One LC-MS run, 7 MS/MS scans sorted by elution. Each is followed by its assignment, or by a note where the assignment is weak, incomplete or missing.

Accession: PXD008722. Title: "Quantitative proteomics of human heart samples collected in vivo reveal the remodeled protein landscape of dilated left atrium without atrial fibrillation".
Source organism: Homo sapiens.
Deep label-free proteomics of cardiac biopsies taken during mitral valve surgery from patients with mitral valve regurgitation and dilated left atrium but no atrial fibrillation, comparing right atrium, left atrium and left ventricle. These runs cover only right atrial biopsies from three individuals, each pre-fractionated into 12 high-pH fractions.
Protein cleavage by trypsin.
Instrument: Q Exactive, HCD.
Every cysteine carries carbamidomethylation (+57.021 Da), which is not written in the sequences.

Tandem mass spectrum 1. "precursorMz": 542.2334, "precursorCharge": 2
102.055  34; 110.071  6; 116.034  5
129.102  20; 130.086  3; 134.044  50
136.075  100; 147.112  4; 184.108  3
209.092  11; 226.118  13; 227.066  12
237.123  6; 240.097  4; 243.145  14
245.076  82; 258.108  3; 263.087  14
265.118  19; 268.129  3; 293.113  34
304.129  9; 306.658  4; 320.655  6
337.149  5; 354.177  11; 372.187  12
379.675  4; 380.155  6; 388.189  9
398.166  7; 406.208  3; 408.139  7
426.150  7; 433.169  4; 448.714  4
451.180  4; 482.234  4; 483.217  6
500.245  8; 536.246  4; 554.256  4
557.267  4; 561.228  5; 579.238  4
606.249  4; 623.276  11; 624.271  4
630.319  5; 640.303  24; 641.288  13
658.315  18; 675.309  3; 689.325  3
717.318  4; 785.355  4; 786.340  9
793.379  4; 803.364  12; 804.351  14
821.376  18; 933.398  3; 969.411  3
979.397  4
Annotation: 134.044: y1 +D; 263.087: y2 +E; 426.150: y3 +Y; 969.411: y8; 243.145: b2 +NK; 372.187: b3 +E; 500.245: b4 +Q; 557.267: b5 +G; 658.315: b6 +T; 821.376: b7 +Y; 116.034: y1-18; 245.076: y2-18; 408.139: y3-18; 226.118: b2-17; 354.177: b3-18; 482.234: b4-18; 483.217: b4-17; 640.303: b6-18; 641.288: b6-17; 320.655: b6-18^2; 803.364: b7-18; 804.351: b7-17; 933.398: b8-17; 630.319: a6; 793.379: a7; 237.123: internal-TY-28; 240.097: internal-EQ-18; 258.108: internal-EQ; 265.118: internal-TY; 293.113: internal-YE; 451.180: internal-GTYE; 102.055: imm E; 136.075: imm Y
Leading candidate: NKEQGTYED
Confidence: 0.99

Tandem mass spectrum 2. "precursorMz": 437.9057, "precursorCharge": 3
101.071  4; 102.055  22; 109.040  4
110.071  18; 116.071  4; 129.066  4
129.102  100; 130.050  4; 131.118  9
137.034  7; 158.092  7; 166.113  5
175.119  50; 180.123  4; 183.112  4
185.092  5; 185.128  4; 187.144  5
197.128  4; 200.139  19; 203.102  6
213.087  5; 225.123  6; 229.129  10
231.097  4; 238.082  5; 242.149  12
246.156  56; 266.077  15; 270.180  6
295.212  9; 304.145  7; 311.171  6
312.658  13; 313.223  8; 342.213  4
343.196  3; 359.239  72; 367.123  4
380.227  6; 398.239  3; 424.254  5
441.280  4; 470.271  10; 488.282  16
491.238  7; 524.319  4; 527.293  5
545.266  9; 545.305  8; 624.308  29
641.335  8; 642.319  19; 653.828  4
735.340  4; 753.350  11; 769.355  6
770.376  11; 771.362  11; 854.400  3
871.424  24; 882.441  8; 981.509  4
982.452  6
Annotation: 175.119: y1 +R; 246.156: y2 +A; 359.239: y3 +L; 180.123: y3^2; 488.282: y4 +E; 545.305: y5 +G; 770.376: y7 +E(-h2o)N; 871.424: y8 +T; 200.139: b2 +AK; 313.223: b3 +L; 441.280: b4 +Q; 158.092: y1-17; 229.129: y2-17; 342.213: y3-17; 470.271: y4-18; 527.293: y5-18; 641.335: y6-18; 642.319: y6-17; 753.350: y7-17; 854.400: y8-17; 982.452: y9-17; 491.238: y9-18^2; 183.112: b2-17; 295.212: b3-18; 424.254: b4-17; 524.319: b5-18; 185.092: internal-TE(-h2o)-28; 185.128: internal-LA; 213.087: internal-TE(-h2o); 242.149: internal-LQ; 343.196: internal-LQT; 101.071: imm Q; 102.055: imm E
Leading candidate: AKLQTE(-h2o)NGELAR
Confidence: 0.45
Next best: AKLQTENGE(-h2o)LAR, probability 0.20; AKLQT(-h2o)ENGELAR, probability 0.15; other, probability 0.20

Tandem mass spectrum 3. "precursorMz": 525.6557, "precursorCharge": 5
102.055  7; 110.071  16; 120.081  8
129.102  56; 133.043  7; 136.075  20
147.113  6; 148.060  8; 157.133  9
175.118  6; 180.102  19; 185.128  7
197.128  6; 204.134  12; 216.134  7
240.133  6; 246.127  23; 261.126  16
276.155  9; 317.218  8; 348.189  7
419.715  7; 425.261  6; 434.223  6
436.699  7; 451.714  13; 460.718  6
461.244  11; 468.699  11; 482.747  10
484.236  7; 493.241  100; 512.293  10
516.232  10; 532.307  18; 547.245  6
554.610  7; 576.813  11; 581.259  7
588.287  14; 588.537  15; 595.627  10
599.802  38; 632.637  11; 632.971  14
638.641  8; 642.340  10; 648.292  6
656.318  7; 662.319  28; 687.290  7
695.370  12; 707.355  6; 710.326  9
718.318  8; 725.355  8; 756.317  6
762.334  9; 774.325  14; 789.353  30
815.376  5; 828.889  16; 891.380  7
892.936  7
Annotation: 175.118: y1 +R; 482.747: y8^2; 599.802: y10^2 +PH; 554.610: y14^3; 133.043: a1; 246.127: a2; 110.071: imm H; 120.081: imm F
Leading candidate: CICRPGFAPTHQPHHCAPARPR via the M+1 peak
Confidence: 0.60
Next best: other, probability 0.40

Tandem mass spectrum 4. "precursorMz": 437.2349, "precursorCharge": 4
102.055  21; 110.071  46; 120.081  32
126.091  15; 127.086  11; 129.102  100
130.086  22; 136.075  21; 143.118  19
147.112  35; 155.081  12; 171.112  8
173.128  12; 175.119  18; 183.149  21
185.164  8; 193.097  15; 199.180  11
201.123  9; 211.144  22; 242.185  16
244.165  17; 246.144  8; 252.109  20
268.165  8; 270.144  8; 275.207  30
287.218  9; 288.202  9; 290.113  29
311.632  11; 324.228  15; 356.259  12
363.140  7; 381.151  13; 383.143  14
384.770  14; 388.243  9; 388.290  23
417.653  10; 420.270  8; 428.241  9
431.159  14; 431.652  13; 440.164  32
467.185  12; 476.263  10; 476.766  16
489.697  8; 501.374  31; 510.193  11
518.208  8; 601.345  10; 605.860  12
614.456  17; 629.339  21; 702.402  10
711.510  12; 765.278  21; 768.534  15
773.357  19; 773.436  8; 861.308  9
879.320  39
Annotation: 147.112: y1 +K; 275.207: y2 +K; 388.290: y3 +I; 501.374: y4 +I; 614.456: y5 +L; 711.510: y6 +P; 356.259: y6^2; 768.534: y7 +G; 384.770: y7^2; 252.109: b2 +HN; 381.151: b3 +E; 510.193: b4 +E; 765.278: b7 +TGD(-h2o); 383.143: b7^2; 879.320: b8 +N; 440.164: b8^2; 489.697: b9^2 +V; 518.208: b10^2 +G; 129.102: y1-18; 130.086: y1-17; 363.140: b3-18; 861.308: b8-18; 431.159: b8-18^2; 431.652: b8-17^2; 127.086: internal-GP-28; 155.081: internal-GP; 183.149: internal-PL-28; 211.144: internal-PL; 242.185: internal-IK; 268.165: internal-GPL; 324.228: internal-PLI; 102.055: imm E; 110.071: imm H
Leading candidate: HNEETGD(-h2o)NVGPLIIKK
Confidence: 0.65
Next best: HNEET(-h2o)GDNVGPLIIKK, probability 0.20

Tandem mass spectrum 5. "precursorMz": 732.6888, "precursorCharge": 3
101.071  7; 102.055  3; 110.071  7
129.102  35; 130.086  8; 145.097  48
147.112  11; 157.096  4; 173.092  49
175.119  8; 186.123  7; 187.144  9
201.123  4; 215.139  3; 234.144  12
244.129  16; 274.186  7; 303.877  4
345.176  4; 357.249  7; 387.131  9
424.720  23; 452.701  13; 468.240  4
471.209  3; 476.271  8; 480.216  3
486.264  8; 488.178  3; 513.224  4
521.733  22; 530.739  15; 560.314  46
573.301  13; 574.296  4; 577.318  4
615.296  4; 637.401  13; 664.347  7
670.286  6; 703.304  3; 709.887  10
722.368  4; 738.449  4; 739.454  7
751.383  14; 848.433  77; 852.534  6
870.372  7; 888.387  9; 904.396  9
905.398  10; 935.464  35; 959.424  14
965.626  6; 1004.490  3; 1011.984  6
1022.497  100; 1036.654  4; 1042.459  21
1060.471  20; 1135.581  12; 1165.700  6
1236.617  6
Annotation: 147.112: y1 +K; 234.144: y2 +S; 476.271: y4 +LE; 577.318: y5 +T; 664.347: y6 +S; 751.383: y7 +S; 848.433: y8 +P; 424.720: y8^2; 935.464: y9 +S; 468.240: y9^2; 1022.497: y10 +S; 1135.581: y11 +I; 1011.984: y19^2; 173.092: b2 +TA; 244.129: b3 +A; 486.264: b5 +NK; 573.301: b6 +S; 959.424: b9 +PCE; 480.216: b9^2; 1060.471: b10 +T; 530.739: b10^2; 129.102: y1-18; 130.086: y1-17; 345.176: y3-18; 1004.490: y10-18; 471.209: b9-18^2; 1042.459: b10-18; 521.733: b10-18^2; 145.097: a2; 187.144: internal-TI-28; 201.123: internal-IS; 215.139: internal-TI; 387.131: internal-PCE; 488.178: internal-PCET; 615.296: internal-PSSTLE; 102.055: imm E
Leading candidate: TAANKSPCETISSPSSTLESK via the M+1 peak
Confidence: 0.99

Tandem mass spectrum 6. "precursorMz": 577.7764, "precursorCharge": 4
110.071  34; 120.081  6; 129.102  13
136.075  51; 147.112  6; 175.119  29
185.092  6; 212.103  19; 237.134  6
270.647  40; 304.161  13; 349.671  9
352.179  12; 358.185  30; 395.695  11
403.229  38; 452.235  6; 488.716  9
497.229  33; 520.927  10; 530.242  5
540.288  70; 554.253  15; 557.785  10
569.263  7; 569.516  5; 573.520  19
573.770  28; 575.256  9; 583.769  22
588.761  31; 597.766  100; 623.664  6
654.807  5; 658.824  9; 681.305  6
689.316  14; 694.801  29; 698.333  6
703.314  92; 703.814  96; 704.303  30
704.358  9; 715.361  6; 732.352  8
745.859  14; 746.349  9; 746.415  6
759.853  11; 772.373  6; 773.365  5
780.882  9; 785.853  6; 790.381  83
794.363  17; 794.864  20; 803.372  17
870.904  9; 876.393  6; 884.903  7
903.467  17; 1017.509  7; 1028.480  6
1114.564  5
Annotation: 175.119: y1 +R; 304.161: y2 +E; 403.229: y3 +V; 540.288: y4 +H; 270.647: y4^2; 352.179: y5^2 +Y; 790.381: y6 +S; 395.695: y6^2; 903.467: y7 +L; 452.235: y7^2; 1017.509: y8 +N; 1114.564: y9 +P; 557.785: y9^2; 715.361: b5; 358.185: b5^2; 497.229: b7^2 +YD; 554.253: b9^2 +GG; 597.766: b10^2 +S; 703.314: b12^2 +PN; 759.853: b13^2 +L; 803.372: b14^2 +S; 884.903: b15^2 +Y; 772.373: y6-18; 698.333: b5-17; 349.671: b5-17^2; 488.716: b7-17^2; 588.761: b10-18^2; 694.801: b12-17^2; 794.363: b14-18^2; 794.864: b14-17^2; 876.393: b15-17^2; 573.520: precursor-17^4; 185.092: internal-SP; 212.103: internal-PN; 237.134: internal-HV; 110.071: imm H; 136.075: imm Y; 573.770: precursor-17^4 isotope; 703.814: b12^2 isotope
Leading candidate: W(kyn)RRPDYDGGSPNLSYHVER
Confidence: 0.85
Next best: other, probability 0.15

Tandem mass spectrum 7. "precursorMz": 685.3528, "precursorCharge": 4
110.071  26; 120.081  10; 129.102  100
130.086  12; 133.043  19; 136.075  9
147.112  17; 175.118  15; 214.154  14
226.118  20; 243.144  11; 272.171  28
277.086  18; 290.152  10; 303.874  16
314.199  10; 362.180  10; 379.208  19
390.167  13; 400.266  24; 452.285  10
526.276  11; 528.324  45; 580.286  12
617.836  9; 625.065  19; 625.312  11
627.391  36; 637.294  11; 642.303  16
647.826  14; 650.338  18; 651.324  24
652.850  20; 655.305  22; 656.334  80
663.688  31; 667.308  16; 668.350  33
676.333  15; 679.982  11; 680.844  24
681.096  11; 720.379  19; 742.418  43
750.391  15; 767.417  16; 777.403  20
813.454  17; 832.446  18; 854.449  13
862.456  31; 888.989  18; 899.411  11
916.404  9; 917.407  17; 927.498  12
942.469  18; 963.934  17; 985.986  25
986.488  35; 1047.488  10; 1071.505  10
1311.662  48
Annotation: 175.118: y1 +R; 272.171: y2 +P; 400.266: y3 +K; 528.324: y4 +Q; 627.391: y5 +V; 314.199: y5^2; 742.418: y6 +D; 813.454: y7 +A; 927.498: y8 +N; 1311.662: y12; 656.334: y12^2; 720.379: y13^2 +K; 777.403: y14^2 +N; 862.456: y16^2 +GL; 942.469: y17^2 +C; 985.986: y18^2 +S; 379.208: b3 +QIH; 526.276: b4 +F; 668.350: b6 +AA; 767.417: b7 +V; 854.449: b8 +S; 1071.505: b10 +CG; 647.826: y12-17^2; 362.180: b3-17; 580.286: b5-17; 290.152: b5-18^2; 650.338: b6-18; 651.324: b6-17; 750.391: b7-17; 1047.488: b20-17^2; 214.154: a2; 680.844: precursor-17^4; 243.144: internal-NK; 110.071: imm H; 120.081: imm F; 133.043: imm C(cam); 681.096: precursor-17^4 isotope; 986.488: y18^2 isotope
Leading candidate: QIHFAAVSCGLNKPGTENADVQKPR via the M+1 peak
Confidence: 0.99